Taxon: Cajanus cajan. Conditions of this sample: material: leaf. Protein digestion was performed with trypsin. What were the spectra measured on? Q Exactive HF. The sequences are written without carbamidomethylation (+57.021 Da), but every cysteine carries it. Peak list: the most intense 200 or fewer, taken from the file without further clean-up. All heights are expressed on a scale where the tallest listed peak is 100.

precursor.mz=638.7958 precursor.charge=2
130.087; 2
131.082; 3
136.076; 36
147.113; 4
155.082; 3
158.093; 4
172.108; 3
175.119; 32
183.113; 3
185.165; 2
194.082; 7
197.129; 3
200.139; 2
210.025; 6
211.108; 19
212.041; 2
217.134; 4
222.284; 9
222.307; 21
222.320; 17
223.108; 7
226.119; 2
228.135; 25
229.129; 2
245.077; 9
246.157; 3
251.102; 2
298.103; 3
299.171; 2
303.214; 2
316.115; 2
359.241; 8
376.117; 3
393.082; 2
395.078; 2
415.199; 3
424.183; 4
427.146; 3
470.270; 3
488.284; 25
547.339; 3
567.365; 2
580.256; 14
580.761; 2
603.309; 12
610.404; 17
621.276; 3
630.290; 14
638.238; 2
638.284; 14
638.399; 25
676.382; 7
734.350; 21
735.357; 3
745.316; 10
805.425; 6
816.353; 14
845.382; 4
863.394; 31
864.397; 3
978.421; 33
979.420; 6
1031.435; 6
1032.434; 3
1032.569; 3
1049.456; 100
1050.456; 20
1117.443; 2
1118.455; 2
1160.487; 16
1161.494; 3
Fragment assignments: [(175.119, "y1 +R"), (246.157, "y2 +A"), (359.241, "y3 +L"), (488.284, "y4 +E"), (603.309, "y5 +D"), (734.350, "y6 +M"), (863.394, "y7 +E"), (978.421, "y8 +D"), (1049.456, "y9 +A"), (228.135, "b2 +VQ"), (299.171, "b3 +A"), (1031.435, "b9"), (158.093, "y1-NH3"), (229.129, "y2-NH3"), (470.270, "y4-H2O"), (845.382, "y7-H2O"), (1160.487, "y10-NH3"), (580.256, "y10-H2O++"), (211.108, "b2-NH3"), (200.139, "a2"), (245.077, "int DE"), (298.103, "int ADE-H2O"), (316.115, "int ADE"), (376.117, "int DEM"), (580.761, "y10-H2O++ isotope"), (735.357, "y6 isotope"), (864.397, "y7 isotope"), (979.420, "y8 isotope"), (1032.434, "b9 isotope"), (1050.456, "y9 isotope"), (1161.494, "y10-NH3 isotope")]
ID: VQADEMDELAR
Estimated probability: 99%
Molecular formula: C51H85N15O21S
Calculated mass: 1275.5765 Da
Matched intensity: 60%
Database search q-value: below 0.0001
Measured neutral mass: 1275.577 Da
Residues the ladder does not order: V1-Q2